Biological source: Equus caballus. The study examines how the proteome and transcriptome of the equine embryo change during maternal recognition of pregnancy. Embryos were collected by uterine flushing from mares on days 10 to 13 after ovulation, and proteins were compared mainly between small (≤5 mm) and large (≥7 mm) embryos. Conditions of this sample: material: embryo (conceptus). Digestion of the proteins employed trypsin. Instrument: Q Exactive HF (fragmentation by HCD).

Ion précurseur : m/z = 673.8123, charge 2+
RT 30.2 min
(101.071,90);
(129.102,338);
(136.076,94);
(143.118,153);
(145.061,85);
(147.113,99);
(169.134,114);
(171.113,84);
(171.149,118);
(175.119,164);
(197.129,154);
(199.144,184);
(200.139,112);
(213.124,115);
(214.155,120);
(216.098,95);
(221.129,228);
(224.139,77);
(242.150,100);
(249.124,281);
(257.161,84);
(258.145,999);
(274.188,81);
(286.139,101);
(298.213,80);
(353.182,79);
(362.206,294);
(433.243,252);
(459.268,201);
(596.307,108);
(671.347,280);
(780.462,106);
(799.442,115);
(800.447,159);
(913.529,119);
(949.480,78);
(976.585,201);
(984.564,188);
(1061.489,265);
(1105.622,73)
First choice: (cam)-DISTNYYASQK
Reliability: tentative, 50%
Other candidates: D(cam)ISTNYYASQK [speculative, 20%]
Localization is not certain.
Neutral mass: 1345.610 Da
Assignments, assuming the first: immonium Q 101.071 | y1-H2O+ 129.102 | immonium Y 136.076 | a1+ 145.061 | y1+ 147.113 | y2-H2O+ 257.161 | a2+ 258.145 | b2+ 286.139 | y3+ 362.206 | y4+ 433.243 | y5+ 596.307 | y9+ 1061.489